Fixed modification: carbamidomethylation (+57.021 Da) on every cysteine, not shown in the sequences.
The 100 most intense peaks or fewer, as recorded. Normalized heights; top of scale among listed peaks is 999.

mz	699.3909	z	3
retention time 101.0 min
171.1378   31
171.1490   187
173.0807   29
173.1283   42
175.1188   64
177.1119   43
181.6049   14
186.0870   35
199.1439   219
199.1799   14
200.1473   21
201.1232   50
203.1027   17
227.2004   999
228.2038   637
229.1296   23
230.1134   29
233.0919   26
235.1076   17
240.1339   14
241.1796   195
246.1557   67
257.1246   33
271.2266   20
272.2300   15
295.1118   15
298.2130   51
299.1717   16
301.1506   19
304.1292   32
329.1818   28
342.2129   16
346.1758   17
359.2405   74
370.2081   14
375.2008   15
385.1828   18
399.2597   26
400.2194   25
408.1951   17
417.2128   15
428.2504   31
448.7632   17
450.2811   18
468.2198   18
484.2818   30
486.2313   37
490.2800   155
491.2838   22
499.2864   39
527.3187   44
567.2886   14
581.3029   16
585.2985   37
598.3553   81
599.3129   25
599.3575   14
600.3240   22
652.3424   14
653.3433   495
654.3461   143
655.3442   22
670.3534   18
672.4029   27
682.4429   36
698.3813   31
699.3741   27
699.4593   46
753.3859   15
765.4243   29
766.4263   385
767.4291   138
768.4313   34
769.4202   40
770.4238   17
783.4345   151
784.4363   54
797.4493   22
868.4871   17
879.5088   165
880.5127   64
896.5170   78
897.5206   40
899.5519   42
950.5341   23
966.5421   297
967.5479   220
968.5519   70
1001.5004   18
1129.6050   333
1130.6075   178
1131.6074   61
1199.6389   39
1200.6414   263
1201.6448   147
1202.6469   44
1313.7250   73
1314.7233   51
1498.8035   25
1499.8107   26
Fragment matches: 175.1188 is y1; 246.1557 is y2; 359.2405 is y3; 490.2800 is y4; 653.3433 is y5; 766.4263 is y6; 879.5088 is y7; 966.5421 is y8; 1129.6050 is y9; 1200.6414 is y10; 1313.7250 is y11; 1498.8035 is y13; 600.3240 is y17+++; 199.1439 is b2; 298.2130 is b3; 399.2597 is b4; 527.3187 is b6; 598.3553 is b7; 783.4345 is b9; 896.5170 is b10; 229.1296 is y2-NH3; 342.2129 is y3-NH3; 375.2008 is y6-NH3++; 765.4243 is b9-H2O; 950.5341 is b11-NH3; 1199.6389 is b13-H2O; 171.1490 is a2; 173.1283 is int(VT-CO); 186.0870 is int(GQ); 201.1232 is int(VT); 230.1134 is int(TGA); 235.1076 is int(AY); 257.1246 is int(AGQ); 295.1118 is int(YM); 299.1717 is int(GQI); 301.1506 is int(TGAA); 329.1818 is int(VTGA); 370.2081 is int(AGQI); 408.1951 is int(LYM); 200.1473 is b2 iso1; 491.2838 is y4 iso1; 599.3575 is b7 iso1; 654.3461 is y5 iso1; 655.3442 is y5 iso2; 767.4291 is y6 iso1; 768.4313 is y6 iso2; 784.4363 is b9 iso1; 880.5127 is y7 iso1; 897.5206 is b10 iso1; 967.5479 is y8 iso1; 968.5519 is y8 iso2; 1130.6075 is y9 iso1; 1131.6074 is y9 iso2; 1201.6448 is y10 iso1; 1202.6469 is y10 iso2; 1314.7233 is y11 iso1; 1499.8107 is y13 iso1
Top hit: VVVTGAAGQIAYSLLYMIAR
Probability: 0.99
PTMs: none; Chemical formula: C96H158N24O26S; Error: +0.4 ppm; Protein: Malate dehydrogenase (Mdh1, Q8MQS7); Protein positions: 7-26

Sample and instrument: The sample originates from Drosophila melanogaster. Sample details: material: ovary; genotype: transgenic Zucchini-TurboID; treatment: bait: Zucchini-TurboID; extract: streptavidin-enriched biotinylated peptides. Proteolysis: trypsin. Run on Orbitrap Eclipse, fragmented with HCD.